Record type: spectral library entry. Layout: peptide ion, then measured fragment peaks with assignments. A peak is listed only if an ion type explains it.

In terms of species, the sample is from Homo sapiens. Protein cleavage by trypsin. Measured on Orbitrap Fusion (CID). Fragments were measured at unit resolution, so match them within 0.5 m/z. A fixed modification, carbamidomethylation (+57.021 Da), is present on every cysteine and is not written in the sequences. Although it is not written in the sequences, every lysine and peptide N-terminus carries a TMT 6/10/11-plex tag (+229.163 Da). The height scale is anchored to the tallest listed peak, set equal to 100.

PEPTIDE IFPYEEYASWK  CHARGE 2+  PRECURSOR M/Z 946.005
-----
315.20:10 <a1>
343.21:34 <b1>
376.29:16 <y1>
462.33:7 <a2>
490.31:42 <b2>
491.31:4 <b2 iso1>
562.38:8 <y2>
649.38:21 <y3>
720.39:16 <y4>
774.92:10 <y10²⁺>
879.50:15 <b5>
883.54:18 <y5>
994.51:4 <y6-H2O>
1008.56:13 <b6>
1012.57:16 <y6>
1013.49:4 <y6 iso1>
1141.54:8 <y7>
1171.64:6 <b7>
1242.66:17 <b8>
1304.72:9 <y8>
1329.67:4 <b9>
1401.69:100 <y9>
1402.67:21 <y9 iso1>
1497.83:7 <b10-H2O>
1530.70:4 <y10-H2O>
1548.79:52 <y10>
1549.75:9 <y10 iso1>
-----
Conf.: near certain

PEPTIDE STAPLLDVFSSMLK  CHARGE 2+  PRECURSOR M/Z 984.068
-----
376.18:47 <y1>
489.35:38 <y2 or b3>
927.51:64 <b7>
1026.72:53 <b8>
1040.62:43 <y7>
1041.55:29 <y7 iso1>
1173.64:26 <b9>
1260.59:22 <b10>
1478.92:100 <y11>
-----
Conf.: near certain

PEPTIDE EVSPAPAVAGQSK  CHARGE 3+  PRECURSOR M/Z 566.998
-----
376.23:64 <y1>
377.22:8 <y1 iso1>
405.90:4 <b6²⁺>
409.94:5 <y6²⁺>
441.40:15 <b7²⁺>
463.27:36 <y2>
464.26:6 <y2 iso1>
491.00:72 <b8²⁺>
493.95:11 <y8²⁺>
526.45:100 <b9²⁺>
555.03:51 <b10²⁺>
561.05:14 <prec-H2O³⁺>
591.47:15 <y3>
592.39:5 <y3 iso1>
618.77:8 <b11²⁺>
630.39:8 <y4-H2O>
631.30:9 <y4-NH3>
632.32:4 <y4-NH3 iso1>
648.41:34 <y4>
649.42:11 <y4 iso1>
653.45:8 <b12-H2O²⁺>
662.56:93 <b12²⁺>
701.38:4 <y5-H2O>
713.46:10 <b5>
714.47:4 <b5 iso1>
719.42:9 <y5>
881.40:7 <b7>
980.55:4 <b8>
-----
Conf.: near certain